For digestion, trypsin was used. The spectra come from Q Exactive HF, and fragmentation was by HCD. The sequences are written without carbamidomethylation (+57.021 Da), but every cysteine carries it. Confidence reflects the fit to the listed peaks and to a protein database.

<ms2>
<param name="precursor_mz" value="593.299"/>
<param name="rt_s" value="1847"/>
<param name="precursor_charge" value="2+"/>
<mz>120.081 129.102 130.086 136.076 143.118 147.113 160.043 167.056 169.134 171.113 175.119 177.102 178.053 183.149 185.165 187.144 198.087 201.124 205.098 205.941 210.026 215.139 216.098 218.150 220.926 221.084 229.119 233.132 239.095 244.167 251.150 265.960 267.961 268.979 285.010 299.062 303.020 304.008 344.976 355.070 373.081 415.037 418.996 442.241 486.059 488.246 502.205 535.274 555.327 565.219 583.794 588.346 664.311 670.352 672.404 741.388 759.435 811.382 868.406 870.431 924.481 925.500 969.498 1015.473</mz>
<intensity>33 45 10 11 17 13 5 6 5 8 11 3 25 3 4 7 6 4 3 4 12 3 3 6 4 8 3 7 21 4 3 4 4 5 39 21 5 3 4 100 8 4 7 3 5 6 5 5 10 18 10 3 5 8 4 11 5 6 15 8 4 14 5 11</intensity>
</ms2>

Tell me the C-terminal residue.
K = lysine.

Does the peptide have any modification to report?
No, none to report.

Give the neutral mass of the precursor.
The expression (m/z − 1.00728) × 2 evaluates to 1184.583 Da.

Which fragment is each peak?
y1 at 147.11, y2 at 218.15, y5 at 535.27, y6 at 664.31, y7 at 811.38, y8 at 868.41, y9 at 1015.47, b2 at 171.11, y1-H2O at 129.10, y1-NH3 at 130.09, y2-NH3 at 201.12, a2 at 143.12, imm(F) at 120.08

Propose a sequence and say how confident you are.
  AVFGFETSEAK (high, 90%)

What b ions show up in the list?
b2.

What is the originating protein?
Major vault protein (MVP, Q14764), residues 602 to 612.

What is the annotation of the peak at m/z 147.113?
The annotation at m/z 147.113 is y1, which stands for the last residue (K), charge 1+.